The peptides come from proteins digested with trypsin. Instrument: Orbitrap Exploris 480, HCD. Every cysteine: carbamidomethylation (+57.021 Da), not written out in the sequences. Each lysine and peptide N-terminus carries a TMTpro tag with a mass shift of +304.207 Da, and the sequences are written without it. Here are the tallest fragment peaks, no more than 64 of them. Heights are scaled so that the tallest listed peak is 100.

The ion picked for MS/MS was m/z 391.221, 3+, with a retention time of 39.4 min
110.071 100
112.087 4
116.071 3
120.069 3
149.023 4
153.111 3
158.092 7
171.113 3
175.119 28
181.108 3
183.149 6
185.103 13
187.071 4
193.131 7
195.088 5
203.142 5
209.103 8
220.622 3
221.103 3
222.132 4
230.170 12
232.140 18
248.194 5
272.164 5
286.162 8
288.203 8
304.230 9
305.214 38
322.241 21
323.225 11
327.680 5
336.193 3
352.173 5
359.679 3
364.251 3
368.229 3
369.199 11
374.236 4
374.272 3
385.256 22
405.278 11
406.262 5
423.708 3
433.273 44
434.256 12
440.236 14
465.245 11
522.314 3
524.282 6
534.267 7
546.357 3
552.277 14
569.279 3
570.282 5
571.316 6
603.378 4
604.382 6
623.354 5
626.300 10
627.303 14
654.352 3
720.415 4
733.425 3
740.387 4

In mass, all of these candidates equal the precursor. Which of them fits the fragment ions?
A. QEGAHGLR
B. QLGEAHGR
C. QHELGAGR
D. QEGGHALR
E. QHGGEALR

B - QLGEAHGR.

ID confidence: 99%
Fragment matches:
H immonium	110.071
R-NH3 immonium	112.087
y(1)-NH3	158.092
LG internal	171.113
y(1)	175.119
AH-CO internal	181.108
y(3)²⁺	185.103
GE internal	187.071
HG internal	195.088
AH internal	209.103
y(4)²⁺	220.622
y(2)	232.140
cleaved tag	305.214
y(3)-NH3	352.173
y(3)	369.199
a(1)	405.278
b(1)	433.273
y(4)	440.236
b(2)	546.357
y(5)	569.279
b(3)	603.378
y(6)	626.300